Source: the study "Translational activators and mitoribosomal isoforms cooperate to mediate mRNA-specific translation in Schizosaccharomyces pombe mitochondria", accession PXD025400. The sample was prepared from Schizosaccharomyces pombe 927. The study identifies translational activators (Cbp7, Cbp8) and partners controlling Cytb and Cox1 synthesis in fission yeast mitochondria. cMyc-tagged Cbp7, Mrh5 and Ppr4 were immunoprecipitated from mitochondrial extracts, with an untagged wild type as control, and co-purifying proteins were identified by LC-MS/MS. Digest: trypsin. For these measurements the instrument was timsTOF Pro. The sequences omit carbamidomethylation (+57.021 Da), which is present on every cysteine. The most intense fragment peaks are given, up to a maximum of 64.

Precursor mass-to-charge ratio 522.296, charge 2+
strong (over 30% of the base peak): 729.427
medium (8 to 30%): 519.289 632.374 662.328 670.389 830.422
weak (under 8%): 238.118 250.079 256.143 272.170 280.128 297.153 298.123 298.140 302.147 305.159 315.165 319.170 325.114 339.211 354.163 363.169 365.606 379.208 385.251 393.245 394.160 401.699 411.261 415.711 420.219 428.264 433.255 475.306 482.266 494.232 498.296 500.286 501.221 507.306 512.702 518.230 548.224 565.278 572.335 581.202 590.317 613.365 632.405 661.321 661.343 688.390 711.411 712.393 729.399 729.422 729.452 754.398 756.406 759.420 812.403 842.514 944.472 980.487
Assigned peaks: 729.427 is y7, 519.289 is y5, 632.374 is y6, 420.219 is y4, 297.153 is b3-H2O, 711.411 is y7-H2O, 842.514 is y8, 315.165 is b3, 712.393 is y7-NH3, 298.140 is b3-NH3, 319.170 is y3, 411.261 is internal-SIPI, 302.147 is y3-NH3
Top candidate: NSIPIVTSGR, 0.99
Modified residues: none; Elemental formula: C44H78N14O15; Explained intensity: 53%; Bonds covered: 6 of 9; Protein match: ATP-dependent RNA helicase ded1 (ded1, O13370); Position in protein: 198-207; Species: Schizosaccharomyces pombe; Precursor neutral mass: 1042.577 Da; Residues the ladder does not order: N1-S2, S8-R10